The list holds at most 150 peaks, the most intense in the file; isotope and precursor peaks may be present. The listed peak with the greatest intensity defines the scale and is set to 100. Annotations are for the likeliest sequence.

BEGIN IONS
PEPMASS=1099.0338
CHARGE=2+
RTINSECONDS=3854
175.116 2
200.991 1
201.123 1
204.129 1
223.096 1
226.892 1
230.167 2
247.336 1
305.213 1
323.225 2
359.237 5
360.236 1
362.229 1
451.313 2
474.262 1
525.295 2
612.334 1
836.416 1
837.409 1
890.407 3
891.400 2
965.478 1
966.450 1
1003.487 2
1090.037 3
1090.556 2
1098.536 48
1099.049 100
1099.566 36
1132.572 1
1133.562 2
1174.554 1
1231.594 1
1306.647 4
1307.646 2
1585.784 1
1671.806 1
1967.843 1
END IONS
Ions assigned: parent(2+) = 1098.54 | y3 = 359.24 | y11 = 1306.65 | b5 = 890.41 | parent-NH3(2+) = 1090.04 | y1 = 175.12 | y11 M+1 = 1307.65 | b2 = 525.30 | b6 = 1003.49 | b8 = 1231.59 | tag ion = 305.21 | b1 = 362.23 | y8 = 965.48 | y14 = 1671.81 | b3 = 612.33 | y7 = 836.42 | y4 = 474.26
First choice: [+304.2071]-GYSYDLEVEQAYDLAR as its M+1 isotope [90%]
Mods: a TMTpro tag on the N-terminus; Formula: C92[13C]7H147N21[15N]2O33; Monoisotopic mass: 2195.0707 Da

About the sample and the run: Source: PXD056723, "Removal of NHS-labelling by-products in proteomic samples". The study covers Homo sapiens and Bos taurus. Experimental condition: strain: Expi293; material: cell line tryptic peptides; treatment: Tris quench. Proteolysis: trypsin. Precursors were fragmented using HCD; instrument: Orbitrap Ascend.